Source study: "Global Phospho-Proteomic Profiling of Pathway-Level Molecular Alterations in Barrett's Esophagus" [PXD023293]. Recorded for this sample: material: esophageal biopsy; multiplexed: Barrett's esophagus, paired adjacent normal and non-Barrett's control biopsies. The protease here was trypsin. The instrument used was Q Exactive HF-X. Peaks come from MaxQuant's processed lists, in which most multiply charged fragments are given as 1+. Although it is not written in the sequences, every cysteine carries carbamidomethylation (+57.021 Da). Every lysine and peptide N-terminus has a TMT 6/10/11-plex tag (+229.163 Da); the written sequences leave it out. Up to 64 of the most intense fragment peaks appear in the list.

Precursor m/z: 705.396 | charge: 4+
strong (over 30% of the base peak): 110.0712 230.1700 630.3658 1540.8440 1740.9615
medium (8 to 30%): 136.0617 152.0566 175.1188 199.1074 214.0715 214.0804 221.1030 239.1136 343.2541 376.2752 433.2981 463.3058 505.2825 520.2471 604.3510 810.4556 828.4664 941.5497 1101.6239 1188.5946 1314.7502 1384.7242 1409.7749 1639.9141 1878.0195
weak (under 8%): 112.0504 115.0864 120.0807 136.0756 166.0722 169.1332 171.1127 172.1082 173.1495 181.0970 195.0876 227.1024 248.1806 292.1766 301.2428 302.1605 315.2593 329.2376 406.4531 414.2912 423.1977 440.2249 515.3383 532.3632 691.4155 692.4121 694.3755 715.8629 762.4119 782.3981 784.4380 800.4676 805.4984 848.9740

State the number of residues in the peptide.
22 residues.

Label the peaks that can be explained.
110.0712 immonium H
171.1127 int(PT-CO)
181.0970 int(PT-H2O)
199.1074 int(PT)
221.1030 int(HT-H2O)
227.1024 int(PE)
230.1700 whole tag
239.1136 int(HT)
315.2593 a1
343.2541 b1
376.2752 y1
414.2912 b2
433.2981 y2
440.2249 int(PEGR)
515.3383 b3
532.3632 y3
630.3658 b4
762.4119 y12-NH3++
800.4676 a6
810.4556 b6-H2O
828.4664 b6
941.5497 b7
1101.6239 y8
1314.7502 y10
1540.8440 y12
1639.9141 y13
1740.9615 y14
1878.0195 y15

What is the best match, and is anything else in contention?
IATDPTIHTVPEGRPVNVCVGK
Posterior probability: 0.99

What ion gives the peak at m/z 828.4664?
m/z 828.4664, ion b6, the first 6 residues (IATDPT), charge 1+.